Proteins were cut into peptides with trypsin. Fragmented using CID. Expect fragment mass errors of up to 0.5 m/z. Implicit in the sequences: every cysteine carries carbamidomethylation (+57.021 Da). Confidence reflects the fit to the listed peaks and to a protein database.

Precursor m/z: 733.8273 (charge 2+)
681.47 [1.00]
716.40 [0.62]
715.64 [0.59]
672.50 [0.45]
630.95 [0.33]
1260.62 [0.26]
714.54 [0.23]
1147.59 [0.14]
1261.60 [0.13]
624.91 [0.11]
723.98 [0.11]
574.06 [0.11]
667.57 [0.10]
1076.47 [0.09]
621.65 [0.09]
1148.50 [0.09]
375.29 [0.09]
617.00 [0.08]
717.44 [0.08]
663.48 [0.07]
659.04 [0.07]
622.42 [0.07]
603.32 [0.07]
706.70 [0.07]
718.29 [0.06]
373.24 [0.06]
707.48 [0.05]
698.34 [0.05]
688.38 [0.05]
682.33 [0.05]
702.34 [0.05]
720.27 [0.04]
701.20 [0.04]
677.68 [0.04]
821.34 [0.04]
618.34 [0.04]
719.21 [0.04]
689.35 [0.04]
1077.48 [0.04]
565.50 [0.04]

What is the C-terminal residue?
Serine (S)

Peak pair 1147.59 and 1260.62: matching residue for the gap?
The residue mass of leucine or isoleucine (L/I) is 113.08, which matches the gap of 113.03.

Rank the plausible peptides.
  DSQEEEKTEALTS, firm, 99%

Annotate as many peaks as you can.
[(375.29, "y7²⁺"), (718.29, "b6"), (1076.47, "b9"), (1147.59, "b10"), (1260.62, "b11"), (630.95, "b11²⁺"), (681.47, "b12²⁺"), (373.24, "y4-H2O"), (603.32, "y6-H2O"), (667.57, "y12-H2O²⁺"), (701.20, "b6-NH3"), (672.50, "b12-H2O²⁺"), (1077.48, "b9 iso1"), (1148.50, "b10 iso1"), (1261.60, "b11 iso1")]

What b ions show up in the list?
b6, b9, b10, b11 and b12.

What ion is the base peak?
Peak at m/z 681.47, assigned b12²⁺: the first 12 residues (DSQEEEKTEALT), charge 2+.

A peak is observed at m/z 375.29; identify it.
The peak at m/z 375.29 is y7²⁺: the last 7 residues (KTEALTS), charge 2+.